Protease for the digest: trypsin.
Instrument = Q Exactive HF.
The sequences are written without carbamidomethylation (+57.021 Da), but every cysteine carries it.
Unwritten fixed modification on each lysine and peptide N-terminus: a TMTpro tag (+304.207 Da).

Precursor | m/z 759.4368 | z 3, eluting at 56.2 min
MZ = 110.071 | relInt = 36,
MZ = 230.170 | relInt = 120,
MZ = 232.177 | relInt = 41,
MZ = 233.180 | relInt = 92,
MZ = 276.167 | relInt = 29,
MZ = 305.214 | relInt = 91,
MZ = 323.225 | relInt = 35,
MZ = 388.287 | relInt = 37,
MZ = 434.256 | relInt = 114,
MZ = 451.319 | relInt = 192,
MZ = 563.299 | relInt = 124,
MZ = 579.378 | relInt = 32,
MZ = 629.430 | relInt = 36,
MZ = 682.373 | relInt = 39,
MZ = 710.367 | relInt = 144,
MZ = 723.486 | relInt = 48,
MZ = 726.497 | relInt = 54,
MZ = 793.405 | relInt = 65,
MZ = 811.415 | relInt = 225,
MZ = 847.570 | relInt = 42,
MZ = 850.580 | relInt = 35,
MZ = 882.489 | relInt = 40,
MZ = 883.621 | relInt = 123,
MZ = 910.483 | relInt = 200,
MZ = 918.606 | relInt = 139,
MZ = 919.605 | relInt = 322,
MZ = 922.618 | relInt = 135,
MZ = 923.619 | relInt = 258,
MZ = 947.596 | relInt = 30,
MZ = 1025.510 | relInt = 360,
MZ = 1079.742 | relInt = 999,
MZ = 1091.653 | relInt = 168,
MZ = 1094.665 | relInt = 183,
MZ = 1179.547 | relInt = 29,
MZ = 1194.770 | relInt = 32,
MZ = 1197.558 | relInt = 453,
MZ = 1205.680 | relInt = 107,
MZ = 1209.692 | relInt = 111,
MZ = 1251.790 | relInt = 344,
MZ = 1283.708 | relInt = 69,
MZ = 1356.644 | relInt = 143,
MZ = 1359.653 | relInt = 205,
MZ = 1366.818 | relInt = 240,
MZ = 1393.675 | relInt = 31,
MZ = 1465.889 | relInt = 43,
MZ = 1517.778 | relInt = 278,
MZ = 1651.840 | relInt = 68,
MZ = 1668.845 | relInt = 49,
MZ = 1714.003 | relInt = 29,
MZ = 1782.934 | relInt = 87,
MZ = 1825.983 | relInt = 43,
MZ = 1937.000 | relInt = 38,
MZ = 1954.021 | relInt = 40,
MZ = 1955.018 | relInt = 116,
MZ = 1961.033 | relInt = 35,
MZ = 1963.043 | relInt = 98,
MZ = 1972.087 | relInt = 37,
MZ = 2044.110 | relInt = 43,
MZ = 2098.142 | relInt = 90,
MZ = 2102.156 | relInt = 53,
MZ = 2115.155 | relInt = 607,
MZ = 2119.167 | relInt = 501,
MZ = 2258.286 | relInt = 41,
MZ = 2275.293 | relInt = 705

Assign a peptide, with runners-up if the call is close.
EEFTVN(deam)GDPVKK - 0.99

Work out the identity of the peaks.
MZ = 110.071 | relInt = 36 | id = n/a,
MZ = 230.170 | relInt = 120 | id = n/a,
MZ = 232.177 | relInt = 41 | id = n/a,
MZ = 233.180 | relInt = 92 | id = n/a,
MZ = 276.167 | relInt = 29 | id = n/a,
MZ = 305.214 | relInt = 91 | id = tag ion,
MZ = 323.225 | relInt = 35 | id = n/a,
MZ = 388.287 | relInt = 37 | id = n/a,
MZ = 434.256 | relInt = 114 | id = b1,
MZ = 451.319 | relInt = 192 | id = y1,
MZ = 563.299 | relInt = 124 | id = b2,
MZ = 579.378 | relInt = 32 | id = n/a,
MZ = 629.430 | relInt = 36 | id = internal PVK,
MZ = 682.373 | relInt = 39 | id = a3,
MZ = 710.367 | relInt = 144 | id = b3,
MZ = 723.486 | relInt = 48 | id = n/a,
MZ = 726.497 | relInt = 54 | id = n/a,
MZ = 793.405 | relInt = 65 | id = b4-H2O,
MZ = 811.415 | relInt = 225 | id = b4,
MZ = 847.570 | relInt = 42 | id = n/a,
MZ = 850.580 | relInt = 35 | id = n/a,
MZ = 882.489 | relInt = 40 | id = a5,
MZ = 883.621 | relInt = 123 | id = y2,
MZ = 910.483 | relInt = 200 | id = b5,
MZ = 918.606 | relInt = 139 | id = n/a,
MZ = 919.605 | relInt = 322 | id = n/a,
MZ = 922.618 | relInt = 135 | id = n/a,
MZ = 923.619 | relInt = 258 | id = n/a,
MZ = 947.596 | relInt = 30 | id = n/a,
MZ = 1025.510 | relInt = 360 | id = b6,
MZ = 1079.742 | relInt = 999 | id = y4,
MZ = 1091.653 | relInt = 168 | id = n/a,
MZ = 1094.665 | relInt = 183 | id = n/a,
MZ = 1179.547 | relInt = 29 | id = b8-H2O,
MZ = 1194.770 | relInt = 32 | id = y5,
MZ = 1197.558 | relInt = 453 | id = b8,
MZ = 1205.680 | relInt = 107 | id = n/a,
MZ = 1209.692 | relInt = 111 | id = n/a,
MZ = 1251.790 | relInt = 344 | id = y6,
MZ = 1283.708 | relInt = 69 | id = n/a,
MZ = 1356.644 | relInt = 143 | id = n/a,
MZ = 1359.653 | relInt = 205 | id = n/a,
MZ = 1366.818 | relInt = 240 | id = y7,
MZ = 1393.675 | relInt = 31 | id = b10,
MZ = 1465.889 | relInt = 43 | id = y8,
MZ = 1517.778 | relInt = 278 | id = n/a,
MZ = 1651.840 | relInt = 68 | id = n/a,
MZ = 1668.845 | relInt = 49 | id = n/a,
MZ = 1714.003 | relInt = 29 | id = y10,
MZ = 1782.934 | relInt = 87 | id = n/a,
MZ = 1825.983 | relInt = 43 | id = b11,
MZ = 1937.000 | relInt = 38 | id = n/a,
MZ = 1954.021 | relInt = 40 | id = n/a,
MZ = 1955.018 | relInt = 116 | id = n/a,
MZ = 1961.033 | relInt = 35 | id = n/a,
MZ = 1963.043 | relInt = 98 | id = n/a,
MZ = 1972.087 | relInt = 37 | id = n/a,
MZ = 2044.110 | relInt = 43 | id = n/a,
MZ = 2098.142 | relInt = 90 | id = n/a,
MZ = 2102.156 | relInt = 53 | id = n/a,
MZ = 2115.155 | relInt = 607 | id = n/a,
MZ = 2119.167 | relInt = 501 | id = n/a,
MZ = 2258.286 | relInt = 41 | id = n/a,
MZ = 2275.293 | relInt = 705 | id = n/a